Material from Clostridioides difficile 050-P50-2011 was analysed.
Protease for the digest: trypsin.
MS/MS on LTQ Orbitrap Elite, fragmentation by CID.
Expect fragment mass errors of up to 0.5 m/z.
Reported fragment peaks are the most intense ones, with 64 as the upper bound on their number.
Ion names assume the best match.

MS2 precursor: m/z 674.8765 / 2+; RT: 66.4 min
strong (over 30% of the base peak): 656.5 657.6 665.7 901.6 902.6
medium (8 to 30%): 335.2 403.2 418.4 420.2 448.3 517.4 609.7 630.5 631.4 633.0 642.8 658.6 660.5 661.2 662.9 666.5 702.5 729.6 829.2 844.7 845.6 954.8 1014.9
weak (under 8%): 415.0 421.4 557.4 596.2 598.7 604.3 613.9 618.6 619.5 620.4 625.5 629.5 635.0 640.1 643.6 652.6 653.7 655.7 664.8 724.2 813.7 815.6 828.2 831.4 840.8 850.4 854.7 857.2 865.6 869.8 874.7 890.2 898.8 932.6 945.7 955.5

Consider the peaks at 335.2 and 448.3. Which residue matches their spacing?
The match is leucine or isoleucine (L/I): gap 113.1, residue mass 113.1.

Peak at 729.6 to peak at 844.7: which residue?
Gap 115.1: aspartate (D), residue mass 115.0.

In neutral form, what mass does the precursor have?
In daltons, 1347.738, from (m/z − 1.00728) × 2.

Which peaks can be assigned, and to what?
y4 (418.4); y5 +V (517.4); y6 +I (630.5); y7 +V (729.6); y8 +D (844.7); y9 +G (901.6); y10 +I (1014.9); b3 +YGN (335.2); b4 +I (448.3); b6 +GD (620.4); prec-H2O^2 (665.7); y9 13C (902.6)

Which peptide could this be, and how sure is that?
YGNIGDVIVATVK
Confidence in the match: 0.99